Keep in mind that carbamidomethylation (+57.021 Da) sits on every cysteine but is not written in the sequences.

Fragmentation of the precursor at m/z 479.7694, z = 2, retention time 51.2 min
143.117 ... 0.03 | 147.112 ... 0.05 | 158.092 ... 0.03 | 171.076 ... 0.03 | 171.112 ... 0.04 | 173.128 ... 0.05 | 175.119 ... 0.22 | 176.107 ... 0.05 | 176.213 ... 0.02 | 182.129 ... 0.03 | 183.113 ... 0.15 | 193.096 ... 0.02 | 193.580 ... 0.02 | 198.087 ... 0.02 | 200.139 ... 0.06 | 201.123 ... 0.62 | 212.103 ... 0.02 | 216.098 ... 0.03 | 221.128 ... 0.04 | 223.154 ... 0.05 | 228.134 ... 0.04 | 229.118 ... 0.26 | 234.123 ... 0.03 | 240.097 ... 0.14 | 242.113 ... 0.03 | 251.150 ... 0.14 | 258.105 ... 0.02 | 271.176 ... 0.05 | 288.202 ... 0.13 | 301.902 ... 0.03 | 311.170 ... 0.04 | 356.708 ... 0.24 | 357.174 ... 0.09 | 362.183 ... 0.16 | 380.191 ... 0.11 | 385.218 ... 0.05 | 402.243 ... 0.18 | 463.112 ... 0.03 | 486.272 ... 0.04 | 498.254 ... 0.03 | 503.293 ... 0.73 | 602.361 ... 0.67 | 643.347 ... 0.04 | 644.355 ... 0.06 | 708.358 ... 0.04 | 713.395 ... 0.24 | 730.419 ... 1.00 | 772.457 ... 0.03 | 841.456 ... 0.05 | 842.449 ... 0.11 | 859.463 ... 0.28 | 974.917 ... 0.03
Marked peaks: [(175.12, "y1 +R"), (288.20, "y2 +L"), (402.24, "y3 +N"), (503.29, "y4 +T"), (602.36, "y5 +V"), (730.42, "y6 +Q"), (859.46, "y7 +E"), (229.12, "b2 +VE"), (357.17, "b3 +Q"), (158.09, "y1-NH3"), (271.18, "y2-NH3"), (385.22, "y3-NH3"), (713.40, "y6-NH3"), (356.71, "y6-H2O(2+)"), (841.46, "y7-H2O"), (201.12, "a2"), (198.09, "TN-H2O internal"), (200.14, "QV-CO internal"), (216.10, "TN internal"), (228.13, "QV internal"), (240.10, "EQ-H2O internal"), (258.11, "EQ internal")]
Likeliest peptide: VEQVTNLR
Estimated probability: 99%
Monoisotopic mass: 957.5243 Da
Mass error: -0.1 ppm
Intensity explained: 77%
Bonds covered: 7 of 7
Protein's organism: Bdellovibrio bacteriovorus
Order taken from the database: none

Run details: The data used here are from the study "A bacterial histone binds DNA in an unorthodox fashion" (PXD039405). Sample details: organism: Bdellovibrio bacteriovorus; material: cells; extract: whole cell extract; method: Q Exactive, HCD, 120 min gradient. Proteolytic enzyme: trypsin. The fragmentation method was HCD.